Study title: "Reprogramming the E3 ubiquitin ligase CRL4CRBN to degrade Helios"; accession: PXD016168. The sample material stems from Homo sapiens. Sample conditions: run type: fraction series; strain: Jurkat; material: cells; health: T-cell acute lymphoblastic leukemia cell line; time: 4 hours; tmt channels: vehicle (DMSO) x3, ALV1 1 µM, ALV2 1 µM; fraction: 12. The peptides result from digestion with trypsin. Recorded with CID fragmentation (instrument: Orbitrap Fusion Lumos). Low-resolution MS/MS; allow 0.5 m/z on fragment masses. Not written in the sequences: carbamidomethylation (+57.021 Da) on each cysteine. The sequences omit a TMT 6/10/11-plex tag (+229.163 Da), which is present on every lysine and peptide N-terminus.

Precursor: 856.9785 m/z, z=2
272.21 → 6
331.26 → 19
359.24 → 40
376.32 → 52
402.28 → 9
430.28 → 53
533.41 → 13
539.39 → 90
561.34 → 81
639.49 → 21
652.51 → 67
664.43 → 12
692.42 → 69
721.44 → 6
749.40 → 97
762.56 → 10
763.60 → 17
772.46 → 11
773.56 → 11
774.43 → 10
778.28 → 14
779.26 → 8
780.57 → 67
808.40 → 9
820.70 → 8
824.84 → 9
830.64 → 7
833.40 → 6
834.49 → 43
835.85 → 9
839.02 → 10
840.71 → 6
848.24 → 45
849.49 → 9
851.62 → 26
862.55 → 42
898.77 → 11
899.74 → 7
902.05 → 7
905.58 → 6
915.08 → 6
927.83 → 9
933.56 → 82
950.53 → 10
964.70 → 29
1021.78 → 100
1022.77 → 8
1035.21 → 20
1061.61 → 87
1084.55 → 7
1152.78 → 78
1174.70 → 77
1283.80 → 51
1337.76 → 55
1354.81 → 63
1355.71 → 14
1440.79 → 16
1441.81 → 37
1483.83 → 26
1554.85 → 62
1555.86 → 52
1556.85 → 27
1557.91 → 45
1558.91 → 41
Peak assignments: 376.32 [y1+ +K] | 539.39 [y2+ +Y] | 652.51 [y3+ +I] | 780.57 [y4+ +Q] | 851.62 [y5+ +A] | 964.70 [y6+ +L] | 1021.78 [y7+ +G] | 1152.78 [y8+ +M] | 1283.80 [y9+ +M] | 1354.81 [y10+ +A] | 359.24 [b1+ +E] | 430.28 [b2+ +A] | 561.34 [b3+ +M] | 692.42 [b4+ +M] | 749.40 [b5+ +G] | 862.55 [b6+ +L] | 933.56 [b7+ +A] | 1061.61 [b8+ +Q] | 1174.70 [b9+ +I] | 1337.76 [b10+ +Y] | 762.56 [y4-H2O+] | 763.60 [y4-NH3+] | 331.26 [a1+] | 402.28 [a2+] | 533.41 [a3+] | 664.43 [a4+] | 721.44 [a5+] | 905.58 [a7+] | 848.24 [parent-H2O++] | 1022.77 [y7+ iso1] | 1355.71 [y10+ iso1]
Putative IDs: {"EAMMGLAQIYK": 0.55, "EAMMGLAQLYK": 0.40}
Neutral mass: 1711.942 Da